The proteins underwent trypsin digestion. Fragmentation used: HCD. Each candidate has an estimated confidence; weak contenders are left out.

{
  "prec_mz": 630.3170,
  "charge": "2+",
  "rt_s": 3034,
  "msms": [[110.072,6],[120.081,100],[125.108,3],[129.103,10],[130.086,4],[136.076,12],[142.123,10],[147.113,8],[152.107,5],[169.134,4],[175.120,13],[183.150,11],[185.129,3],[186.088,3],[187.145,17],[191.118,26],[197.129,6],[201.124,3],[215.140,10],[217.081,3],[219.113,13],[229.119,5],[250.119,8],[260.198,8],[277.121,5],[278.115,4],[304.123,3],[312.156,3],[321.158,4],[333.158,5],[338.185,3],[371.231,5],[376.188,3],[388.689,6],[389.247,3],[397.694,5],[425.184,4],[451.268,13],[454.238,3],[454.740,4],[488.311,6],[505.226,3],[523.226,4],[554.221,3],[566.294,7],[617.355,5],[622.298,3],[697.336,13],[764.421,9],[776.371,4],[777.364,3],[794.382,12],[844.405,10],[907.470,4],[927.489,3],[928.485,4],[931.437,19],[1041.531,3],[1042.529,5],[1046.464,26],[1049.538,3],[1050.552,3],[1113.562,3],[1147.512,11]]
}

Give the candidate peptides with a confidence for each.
{"FANYFEVELK": "99%"}

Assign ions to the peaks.
- 147.113: y1
- 260.198: y2
- 389.247: y3
- 488.311: y4
- 617.355: y5
- 764.421: y6
- 927.489: y7
- 1041.531: y8
- 219.113: b2
- 333.158: b3
- 129.103: y1-18
- 130.086: y1-17
- 371.231: y3-18
- 191.118: a2
- 376.188: internal-FEV
- 425.184: internal-NYF
- 120.081: F immonium
- 136.076: Y immonium

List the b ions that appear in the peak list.
b2 and b3.